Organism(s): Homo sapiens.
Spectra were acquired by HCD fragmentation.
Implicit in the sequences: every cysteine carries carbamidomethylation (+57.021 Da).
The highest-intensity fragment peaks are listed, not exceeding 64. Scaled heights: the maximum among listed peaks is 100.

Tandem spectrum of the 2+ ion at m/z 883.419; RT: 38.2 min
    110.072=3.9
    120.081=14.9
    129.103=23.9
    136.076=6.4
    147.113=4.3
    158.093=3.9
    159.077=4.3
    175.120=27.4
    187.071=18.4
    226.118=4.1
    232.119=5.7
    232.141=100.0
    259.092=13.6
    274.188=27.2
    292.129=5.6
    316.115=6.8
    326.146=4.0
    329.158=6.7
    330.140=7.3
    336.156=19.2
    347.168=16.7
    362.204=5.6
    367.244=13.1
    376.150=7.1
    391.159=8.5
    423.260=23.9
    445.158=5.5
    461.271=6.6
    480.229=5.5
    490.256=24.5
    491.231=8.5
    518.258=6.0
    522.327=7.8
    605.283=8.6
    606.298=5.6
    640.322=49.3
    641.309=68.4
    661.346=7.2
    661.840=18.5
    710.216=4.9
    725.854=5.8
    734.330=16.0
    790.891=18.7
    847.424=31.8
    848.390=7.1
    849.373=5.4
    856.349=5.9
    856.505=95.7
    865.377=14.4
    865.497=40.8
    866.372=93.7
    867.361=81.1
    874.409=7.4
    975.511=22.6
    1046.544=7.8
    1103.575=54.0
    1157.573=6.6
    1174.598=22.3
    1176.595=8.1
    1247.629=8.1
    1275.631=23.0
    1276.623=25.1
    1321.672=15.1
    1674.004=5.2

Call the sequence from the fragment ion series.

The precursor, m/z 883.419 with charge state 2+, has neutral mass 1764.823 Da.

y ions: C-terminus first, starting mass water plus a proton (19.018):
y1 175.120: +156.102 = R
y2 274.188: +99.068 = V
y4 490.256: +216.068 = a gap, perhaps D + T, or E + S
y5 605.283: +115.027 = D
y6 734.330: +129.047 = E
y7 847.424: +113.094 = L/I
y8 975.511: +128.087 = K
y9 1046.544: +71.033 = A
y10 1103.575: +57.031 = G
y11 1174.598: +71.023 = A
y12 1321.672: +147.074 = F
Gap from the last y ion to MH+: 444.16 = residues left unassigned

From the N-terminus, the b series, with one proton (1.007) as its origin:
b? 187.071: +186.064 = a gap, perhaps W, or A + D, or E + G
b? 316.115: +129.044 = E
b? 445.158: +129.043 = E

Result: (186.064 Da)EEFAGAKLED(216.068 Da)VR, incomplete where a mass is shown. Leu and Ile weigh the same, so both are written L.

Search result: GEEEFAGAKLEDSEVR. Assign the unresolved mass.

The gap of 186.064 is GE, calculated 186.064.
The gap of 216.068 is SE, calculated 216.075.
The whole peptide comes to 1764.817 Da, against 1764.823 measured.

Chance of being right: 0.99
Annotated peaks: 1103.575 y10; 847.424 y7; 175.120 y1; 274.188 y2; 490.256 y4; 975.511 y8; 1174.598 y11; 187.071 b2; 734.330 y6; 1321.672 y12; 120.081 Imm-F; 605.283 y5; 1046.544 y9; 874.409 p-18(2+); 661.346 y12(2+); 316.115 b3; 1157.573 y11-17; 725.854 y13(2+); 445.158 b4; 159.077 a2; 158.093 y1-17